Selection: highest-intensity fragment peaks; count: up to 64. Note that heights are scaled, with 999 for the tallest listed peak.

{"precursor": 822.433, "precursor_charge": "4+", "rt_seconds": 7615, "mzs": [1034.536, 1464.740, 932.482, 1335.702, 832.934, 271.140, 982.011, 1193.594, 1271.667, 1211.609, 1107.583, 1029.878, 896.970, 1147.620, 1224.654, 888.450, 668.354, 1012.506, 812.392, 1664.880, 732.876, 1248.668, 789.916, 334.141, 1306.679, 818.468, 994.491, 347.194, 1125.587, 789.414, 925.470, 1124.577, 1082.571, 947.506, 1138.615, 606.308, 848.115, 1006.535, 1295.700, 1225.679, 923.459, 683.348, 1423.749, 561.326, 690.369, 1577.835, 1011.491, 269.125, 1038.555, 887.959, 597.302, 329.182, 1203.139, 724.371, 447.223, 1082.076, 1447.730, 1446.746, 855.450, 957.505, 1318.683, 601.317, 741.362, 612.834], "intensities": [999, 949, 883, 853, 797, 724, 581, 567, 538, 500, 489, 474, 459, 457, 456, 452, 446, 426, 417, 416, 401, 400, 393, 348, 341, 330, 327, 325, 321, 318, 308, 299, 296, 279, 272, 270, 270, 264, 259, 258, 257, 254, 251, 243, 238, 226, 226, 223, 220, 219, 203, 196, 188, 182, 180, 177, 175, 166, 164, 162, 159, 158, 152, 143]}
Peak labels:
1034.536  y9
1464.740  y13
932.482  y17²⁺
1335.702  y12
832.934  y15²⁺
271.140  b3
982.011  y18²⁺
1193.594  b11-H2O
1271.667  y23²⁺
1211.609  b11
1029.878  y28³⁺
896.970  y16²⁺
1147.620  y10
888.450  y16-NH3²⁺
668.354  y12²⁺
1664.880  y15
732.876  y13²⁺
1248.668  y11
789.916  y14²⁺ 13C
334.141  int. AFD
1306.679  b12-H2O
818.468  y7
347.194  y3
1125.587  b10 13C
789.414  y14²⁺
1124.577  b10
1082.571  y20²⁺ 13C
947.506  y8
1138.615  y21²⁺
606.308  b11²⁺
848.115  y23³⁺
1423.749  b13
561.326  y5
690.369  y6
1577.835  y14
1011.491  b9
1038.555  y19²⁺
887.959  y16-H2O²⁺
597.302  b11-H2O²⁺
329.182  y3-H2O
1203.139  y22²⁺
724.371  y13-NH3²⁺
447.223  int. AFDL
1082.076  y20²⁺
1447.730  y13-NH3
1446.746  y13-H2O
855.450  b16²⁺
1318.683  y12-NH3
Plausible peptides:
- AQAFDLVHELSIVAQSIESTLSEKETIEAK - confident
Modifications: none
Calculated mass: 3285.6980 Da
Cleavages seen: 22 of 29
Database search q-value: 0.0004
From protein: Glutamine--fructose-6-phosphate aminotransferase [isomerizing] (glmS, Q8DRA8)
Position in protein: 425-454
Precursor neutral mass: 3285.703 Da

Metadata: Sample organism: Streptococcus pneumoniae D39. Cells grown in C+Y to OD600 0.2, detergent lysis and sonication, GFP-Trap pull-down; on-bead miST digestion (deoxycholate, chloroacetamide, Trypsin/LysC), SCX desalting; LC-MS/MS on Orbitrap Exploris 480. Sample conditions: strain: D39; material: cell lysate; medium: C+Y medium; time: exponential phase (OD600 0.2); extract: GFP-Trap pull-down. Peptides were produced with trypsin as the protease. Mass spectrometer used: Orbitrap Exploris 480.